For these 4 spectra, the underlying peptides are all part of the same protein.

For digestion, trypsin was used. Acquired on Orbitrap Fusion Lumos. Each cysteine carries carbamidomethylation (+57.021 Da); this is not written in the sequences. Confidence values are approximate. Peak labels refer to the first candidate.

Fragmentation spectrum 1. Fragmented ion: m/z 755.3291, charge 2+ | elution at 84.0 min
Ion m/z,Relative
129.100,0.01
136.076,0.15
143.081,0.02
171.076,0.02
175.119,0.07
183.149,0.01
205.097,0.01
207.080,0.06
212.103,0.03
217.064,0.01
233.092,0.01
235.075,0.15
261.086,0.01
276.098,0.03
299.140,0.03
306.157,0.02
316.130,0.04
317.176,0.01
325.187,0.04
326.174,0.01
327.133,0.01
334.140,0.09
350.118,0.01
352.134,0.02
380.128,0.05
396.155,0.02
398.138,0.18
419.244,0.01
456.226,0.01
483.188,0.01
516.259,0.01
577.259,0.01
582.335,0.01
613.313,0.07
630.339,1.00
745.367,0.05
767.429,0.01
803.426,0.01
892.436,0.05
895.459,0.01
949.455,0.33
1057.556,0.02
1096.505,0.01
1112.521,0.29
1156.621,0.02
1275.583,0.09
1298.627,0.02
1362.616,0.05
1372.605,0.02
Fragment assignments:
y1 +R: 175.12
y2 +M: 306.16
y3 +L: 419.24
y5 +PN: 630.34
y6 +D: 745.37
y7 +F: 892.44
y8 +G: 949.46
y9 +Y: 1112.52
y10 +Y: 1275.58
y11 +S: 1362.62
b2 +M(+15.99)S: 235.08
b3 +Y: 398.14
y4-17: 516.26
y5-17: 613.31
b2-64: 171.08
b2-18: 217.06
b3-64: 334.14
b3-18: 380.13
a2: 207.08
int(GF): 205.10
int(PN): 212.10
int(YY-28): 299.14
int(PNL): 325.19
int(YY): 327.13
int(PNLM): 456.23
int(YGFD): 483.19
imm Y: 136.08
Peptide: M(+15.99)SYYGFDPNLMR
Assignment confidence: near certain

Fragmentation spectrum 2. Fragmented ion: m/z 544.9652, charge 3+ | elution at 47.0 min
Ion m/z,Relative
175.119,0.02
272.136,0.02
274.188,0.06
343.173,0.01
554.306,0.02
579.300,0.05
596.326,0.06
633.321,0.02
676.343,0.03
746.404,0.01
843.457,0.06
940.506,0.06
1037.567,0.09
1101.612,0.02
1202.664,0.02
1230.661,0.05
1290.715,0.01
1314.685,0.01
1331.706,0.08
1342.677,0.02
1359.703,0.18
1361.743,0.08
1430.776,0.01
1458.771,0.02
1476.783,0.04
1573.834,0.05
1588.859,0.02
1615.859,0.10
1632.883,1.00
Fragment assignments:
y1 +R: 175.12
y2 +V: 274.19
y5 +TEE: 633.32
y6 +I: 746.40
y7 +P: 843.46
y8 +P: 940.51
y9 +P: 1037.57
y11 +PR: 1290.72
y12 +A: 1361.74
y13 +D: 1476.78
b2 +RD: 272.14
b3 +A: 343.17
b5 +PR: 596.33
b10: 1101.61
b11 +E: 1230.66
b12 +E: 1359.70
b13 +V: 1458.77
b5-17: 579.30
b12-17: 1342.68
a11: 1202.66
a12: 1331.71
a13: 1430.78
p: 1632.88
Peptide: RDAPRPPPITEEVR
Assignment confidence: near certain

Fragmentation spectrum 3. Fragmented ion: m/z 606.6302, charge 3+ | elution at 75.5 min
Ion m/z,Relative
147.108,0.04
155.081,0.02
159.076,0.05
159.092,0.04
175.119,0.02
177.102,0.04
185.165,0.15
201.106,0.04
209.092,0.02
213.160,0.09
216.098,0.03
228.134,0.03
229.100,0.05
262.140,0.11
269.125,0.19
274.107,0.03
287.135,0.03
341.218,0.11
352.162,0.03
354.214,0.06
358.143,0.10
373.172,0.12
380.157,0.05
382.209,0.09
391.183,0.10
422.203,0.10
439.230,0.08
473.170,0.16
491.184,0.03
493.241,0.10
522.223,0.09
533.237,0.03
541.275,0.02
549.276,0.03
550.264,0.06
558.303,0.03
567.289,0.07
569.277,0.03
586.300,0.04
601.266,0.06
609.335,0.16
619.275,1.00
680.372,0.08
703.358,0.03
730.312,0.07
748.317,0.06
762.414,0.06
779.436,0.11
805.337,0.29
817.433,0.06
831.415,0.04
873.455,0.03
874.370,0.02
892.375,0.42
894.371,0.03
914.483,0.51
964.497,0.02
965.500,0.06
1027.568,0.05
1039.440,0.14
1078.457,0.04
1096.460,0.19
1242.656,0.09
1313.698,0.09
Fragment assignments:
y2 +DK: 262.14
y3 +E: 391.18
y4 +M: 522.22
y5 +P: 619.28
y6 +E: 748.32
y7 +G: 805.34
y8 +S: 892.38
y9 +F: 1039.44
y10 +G: 1096.46
b2 +IV: 213.16
b3 +Q: 341.22
b6 +PGN: 609.34
b8 +LG: 779.44
y3-18: 373.17
y5-18: 601.27
y6-18: 730.31
y10-18: 1078.46
b8-17: 762.41
a2: 185.17
int(PG): 155.08
int(PM-28): 201.11
int(VQ): 228.13
int(PM): 229.10
int(PGN): 269.13
int(EPM): 358.14
int(VQPG): 382.21
int(PMED): 473.17
int(PGNLGF): 586.30
Peptide: IVQPGNLGFSGEPMEDK
Assignment confidence: near certain
Likely also present: TGTGWASQLPHLQTYR (3+), giving b2 159.08, y1 175.12, y3 439.23, y4 567.29, y5 680.37, y6 817.43, y7 914.48, y8 1027.57, y10 1242.66, y11 1313.70

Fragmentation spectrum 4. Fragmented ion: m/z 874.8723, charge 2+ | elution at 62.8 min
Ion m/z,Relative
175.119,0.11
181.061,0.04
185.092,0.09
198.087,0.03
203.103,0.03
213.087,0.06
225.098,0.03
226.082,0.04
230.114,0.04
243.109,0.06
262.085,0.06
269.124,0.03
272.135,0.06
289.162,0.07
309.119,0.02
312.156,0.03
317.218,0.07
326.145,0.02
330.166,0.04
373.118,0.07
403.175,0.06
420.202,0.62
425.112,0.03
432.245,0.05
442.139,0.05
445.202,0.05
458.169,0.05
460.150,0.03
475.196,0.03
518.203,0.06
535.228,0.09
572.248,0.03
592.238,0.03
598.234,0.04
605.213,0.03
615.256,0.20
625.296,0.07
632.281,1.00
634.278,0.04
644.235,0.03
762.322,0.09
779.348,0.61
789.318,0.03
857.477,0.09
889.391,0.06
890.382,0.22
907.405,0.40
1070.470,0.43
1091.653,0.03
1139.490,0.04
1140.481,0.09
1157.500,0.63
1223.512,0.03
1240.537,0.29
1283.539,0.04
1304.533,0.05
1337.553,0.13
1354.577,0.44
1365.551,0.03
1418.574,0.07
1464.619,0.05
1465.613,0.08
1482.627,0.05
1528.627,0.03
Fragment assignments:
y1 +R: 175.12
y2 +N: 289.16
y3 +M: 420.20
y4 +D: 535.23
y5 +P: 632.28
y6 +F: 779.35
y7 +Q: 907.41
y8 +Y: 1070.47
y9 +S: 1157.50
y10 +M(+15.99): 1304.53
y11 +N: 1418.57
b2 +TT: 203.10
b4 +QN: 445.20
b5 +M(+15.99): 592.24
y2-17: 272.14
y3-17: 403.18
y4-17: 518.20
y5-17: 615.26
y6-17: 762.32
y7-18: 889.39
y7-17: 890.38
y9-18: 1139.49
y9-17: 1140.48
y10-64: 1240.54
y11-64: 1354.58
y12-18: 1528.63
b2-18: 185.09
int(PD): 213.09
int(TQ): 230.11
int(QN): 243.11
int(NM(+15.99)): 262.09
int(PDMN): 458.17
Peptide: TTQNM(+15.99)SYQFPDMNR
Assignment confidence: near certain

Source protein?
Protein FAM154B (g.17427, A0A1B6FNK7, Cuerna arida).

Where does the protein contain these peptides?
MSYYGFDPNLMR (61-72), IVQPGNLGFSGEPMEDK (147-163), TTQNMSYQFPDMNR (164-177), RDAPRPPPITEEVR (291-304).

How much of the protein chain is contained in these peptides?
Out of 318 residues, 57; that is 18%.